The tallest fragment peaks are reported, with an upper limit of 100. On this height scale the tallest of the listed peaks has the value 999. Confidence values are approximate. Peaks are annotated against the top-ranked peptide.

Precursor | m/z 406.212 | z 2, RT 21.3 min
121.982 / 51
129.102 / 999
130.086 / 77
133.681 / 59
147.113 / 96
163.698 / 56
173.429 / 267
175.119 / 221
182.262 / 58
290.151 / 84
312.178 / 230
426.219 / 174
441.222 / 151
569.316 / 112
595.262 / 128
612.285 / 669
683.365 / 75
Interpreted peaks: 175.119 -> y_1, 312.178 -> y_2, 441.222 -> y_3, 569.316 -> y_4, 683.365 -> y_5
Candidate: GANKEHR, 90%
Matched intensity: 22%; Bonds covered: 5 of 6

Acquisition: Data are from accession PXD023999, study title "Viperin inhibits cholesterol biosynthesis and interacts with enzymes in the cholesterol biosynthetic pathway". The sample was sourced from Homo sapiens. Conditions of this sample: strain: HEK293T; material: cells; genotype: 3x-FLAG-viperin overexpression; treatment: anti-FLAG pull-down; extract: anti-FLAG immunoprecipitation. Proteolytic enzyme: trypsin. Spectra from Orbitrap Fusion, fragmentation method HCD.